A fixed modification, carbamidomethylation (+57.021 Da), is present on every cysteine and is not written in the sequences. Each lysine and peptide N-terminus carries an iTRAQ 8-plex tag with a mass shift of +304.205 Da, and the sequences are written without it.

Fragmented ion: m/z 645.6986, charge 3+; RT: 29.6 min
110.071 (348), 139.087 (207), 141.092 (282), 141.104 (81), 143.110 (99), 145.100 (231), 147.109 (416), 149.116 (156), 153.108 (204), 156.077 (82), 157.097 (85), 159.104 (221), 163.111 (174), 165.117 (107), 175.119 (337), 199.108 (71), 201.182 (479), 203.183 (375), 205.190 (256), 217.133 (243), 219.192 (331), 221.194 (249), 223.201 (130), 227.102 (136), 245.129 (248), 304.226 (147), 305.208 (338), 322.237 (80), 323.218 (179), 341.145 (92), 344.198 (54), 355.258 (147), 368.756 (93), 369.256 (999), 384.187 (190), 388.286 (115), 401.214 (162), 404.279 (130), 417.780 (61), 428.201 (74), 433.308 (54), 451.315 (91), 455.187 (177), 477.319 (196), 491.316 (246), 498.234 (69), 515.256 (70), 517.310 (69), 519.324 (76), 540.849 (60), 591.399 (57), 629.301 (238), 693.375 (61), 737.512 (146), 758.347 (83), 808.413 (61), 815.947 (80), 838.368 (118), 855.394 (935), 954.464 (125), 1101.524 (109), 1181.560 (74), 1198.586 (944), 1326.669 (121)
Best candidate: KPFVPENNPER - 99%
Molecular formula: C73[13C]14H139N23[15N]2O24
Calculated monoisotopic mass: 1934.0835 Da
Error: -4.9 ppm
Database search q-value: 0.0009
Order taken from the database: P9-E10
Fragment matches: y1 +R = 175.119, y3 +PE = 401.214, y4 +N = 515.256, y5 +N = 629.301, y6 +E = 758.347, y7 +P = 855.394, y7 2+ = 428.201, y8 +V = 954.464, y9 +F = 1101.524, y10 +P = 1198.586, b1 +K = 737.512, b1 2+ = 369.256, b2 2+ +P = 417.780, b3 2+ +F = 491.316, b4 2+ +V = 540.849, y3-NH3 = 384.187, y4-NH3 = 498.234, y7-NH3 = 838.368, y10-NH3 = 1181.560, internal PEN = 341.145, internal PFV = 344.198, internal PENN = 455.187

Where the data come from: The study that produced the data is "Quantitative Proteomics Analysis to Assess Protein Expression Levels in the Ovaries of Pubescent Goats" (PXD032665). Source species: Capra hircus. Experimental condition: strain: Anhui white goat; material: ovary; itraq mix: prepubertal and pubertal ovaries. The peptides result from digestion with trypsin. Spectrometer: Q Exactive HF.